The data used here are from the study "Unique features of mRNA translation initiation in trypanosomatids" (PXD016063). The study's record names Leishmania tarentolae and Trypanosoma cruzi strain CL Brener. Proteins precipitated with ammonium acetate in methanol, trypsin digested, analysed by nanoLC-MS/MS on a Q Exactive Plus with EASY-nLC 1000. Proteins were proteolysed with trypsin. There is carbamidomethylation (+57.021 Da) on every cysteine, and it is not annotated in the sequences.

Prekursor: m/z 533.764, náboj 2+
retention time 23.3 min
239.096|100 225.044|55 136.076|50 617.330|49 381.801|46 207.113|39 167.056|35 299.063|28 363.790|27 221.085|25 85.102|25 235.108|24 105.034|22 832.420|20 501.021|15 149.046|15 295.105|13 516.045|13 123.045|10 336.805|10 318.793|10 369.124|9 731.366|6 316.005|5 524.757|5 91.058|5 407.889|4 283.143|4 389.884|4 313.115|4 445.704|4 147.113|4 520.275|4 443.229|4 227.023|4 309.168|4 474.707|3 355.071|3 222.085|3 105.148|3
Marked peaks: 147.113 is y1+, 520.275 is y5+, 617.330 is y6+, 309.168 is y6++, 731.366 is y7+, 832.420 is y8+, 235.108 is b2+, 443.229 is y9-H2O++, 207.113 is a2+, 524.757 is precursor-H2O++, 283.143 is NPA internal, 136.076 is imm(Y)
ID: YATNPANTSK (firm, 99%)
Modified residues: none
Explained intensity: 30%